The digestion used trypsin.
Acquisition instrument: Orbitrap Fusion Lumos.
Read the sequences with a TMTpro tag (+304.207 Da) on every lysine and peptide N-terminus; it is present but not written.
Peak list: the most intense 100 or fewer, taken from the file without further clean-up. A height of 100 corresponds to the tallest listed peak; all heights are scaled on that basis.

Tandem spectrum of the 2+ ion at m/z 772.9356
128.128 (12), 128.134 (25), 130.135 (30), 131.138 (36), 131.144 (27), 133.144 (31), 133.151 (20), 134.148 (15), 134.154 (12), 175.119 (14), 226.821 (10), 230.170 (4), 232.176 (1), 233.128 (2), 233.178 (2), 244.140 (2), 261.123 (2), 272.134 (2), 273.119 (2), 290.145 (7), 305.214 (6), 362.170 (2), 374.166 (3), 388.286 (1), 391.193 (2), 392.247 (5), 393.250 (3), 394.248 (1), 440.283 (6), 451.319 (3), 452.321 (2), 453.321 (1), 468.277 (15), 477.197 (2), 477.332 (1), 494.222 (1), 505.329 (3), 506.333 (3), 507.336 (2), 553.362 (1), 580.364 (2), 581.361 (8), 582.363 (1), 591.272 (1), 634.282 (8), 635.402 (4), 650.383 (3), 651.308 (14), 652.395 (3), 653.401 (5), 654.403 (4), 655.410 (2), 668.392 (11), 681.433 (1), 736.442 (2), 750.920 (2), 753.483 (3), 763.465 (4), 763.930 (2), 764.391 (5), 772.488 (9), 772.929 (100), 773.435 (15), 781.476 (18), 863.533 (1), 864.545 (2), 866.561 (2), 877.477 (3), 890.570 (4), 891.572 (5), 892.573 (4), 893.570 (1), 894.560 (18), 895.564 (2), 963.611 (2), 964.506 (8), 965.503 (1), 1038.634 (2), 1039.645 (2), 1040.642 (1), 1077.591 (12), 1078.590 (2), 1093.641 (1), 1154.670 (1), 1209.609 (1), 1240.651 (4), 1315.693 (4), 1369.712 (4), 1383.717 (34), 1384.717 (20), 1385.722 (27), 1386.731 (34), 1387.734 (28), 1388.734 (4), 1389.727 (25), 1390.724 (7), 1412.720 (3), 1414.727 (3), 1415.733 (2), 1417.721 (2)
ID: YLSLLPYTDR
Reliability: 99%
Chemical formula: C66[13C]7H114N14[15N]2O20
Monoisotopic mass: 1543.8571 Da
Bonds covered: 8 of 9
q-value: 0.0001
Order not fixed by the main ion series: P6-Y7
Peak identities:
ion	m/z
reporter ion	128.128
reporter ion	128.134
reporter ion	130.135
reporter ion	131.138
reporter ion	131.144
reporter ion	133.144
reporter ion	133.151
reporter ion	134.148
reporter ion	134.154
y1	175.119
int(PY-CO)	233.128
int(PY)	261.123
y2-H2O	272.134
y2-NH3	273.119
y2	290.145
tag ion	305.214
int(PYT)	362.170
y3-NH3	374.166
y3	391.193
a1	440.283
b1	468.277
int(PYTD)	477.197
a2	553.362
b2	581.361
b2+i	582.363
y5-NH3	634.282
b3-H2O	650.383
y5	651.308
b3	668.392
a4	753.483
b4-H2O	763.465
precursor-H2O²⁺	763.930
y6	764.391
precursor²⁺	772.929
precursor²⁺+i	773.435
b4	781.476
a5	866.561
y7	877.477
b5	894.560
b5+i	895.564
y8	964.506
y8+i	965.503
y9	1077.591
y9+i	1078.590
b7	1154.670